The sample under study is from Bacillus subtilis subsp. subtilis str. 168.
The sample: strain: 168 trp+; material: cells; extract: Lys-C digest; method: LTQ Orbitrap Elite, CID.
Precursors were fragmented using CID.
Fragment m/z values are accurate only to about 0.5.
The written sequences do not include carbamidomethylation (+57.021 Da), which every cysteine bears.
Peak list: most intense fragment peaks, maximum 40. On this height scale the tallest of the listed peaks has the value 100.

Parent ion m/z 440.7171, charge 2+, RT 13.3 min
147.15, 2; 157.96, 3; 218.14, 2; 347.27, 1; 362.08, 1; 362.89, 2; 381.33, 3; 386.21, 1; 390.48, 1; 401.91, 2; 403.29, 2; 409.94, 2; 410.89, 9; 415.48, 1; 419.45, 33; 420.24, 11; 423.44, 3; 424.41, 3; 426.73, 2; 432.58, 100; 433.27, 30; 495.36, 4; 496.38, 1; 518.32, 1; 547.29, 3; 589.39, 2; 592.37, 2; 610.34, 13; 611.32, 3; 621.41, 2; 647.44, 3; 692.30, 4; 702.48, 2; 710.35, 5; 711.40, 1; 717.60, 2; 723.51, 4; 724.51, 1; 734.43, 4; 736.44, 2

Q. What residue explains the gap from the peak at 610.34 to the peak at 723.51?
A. The interval measures 113.17 and matches leucine or isoleucine (L/I), residue mass 113.08.

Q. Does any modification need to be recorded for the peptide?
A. Yes, the peptide is modified: carbamylation on the N-terminus.

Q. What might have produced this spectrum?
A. (carb)-NIDNPHK
Confidence: fairly confident, 90%

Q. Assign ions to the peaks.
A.
y1: 147.15
y3: 381.33
y4: 495.36
y5: 610.34
y6: 723.51
b6: 734.43
y5-H2O: 592.37
y4 isotope: 496.38
y5 isotope: 611.32
y6 isotope: 724.51

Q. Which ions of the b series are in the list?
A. b6.

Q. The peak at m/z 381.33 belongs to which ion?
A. Ion y3 is the peak at m/z 381.33: the last 3 residues (PHK), charge 1+.

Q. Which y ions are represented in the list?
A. y1, y3, y4, y5 and y6.

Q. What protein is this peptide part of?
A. Glyceraldehyde-3-phosphate dehydrogenase 2 (gapB, O34425), residues 187 to 193.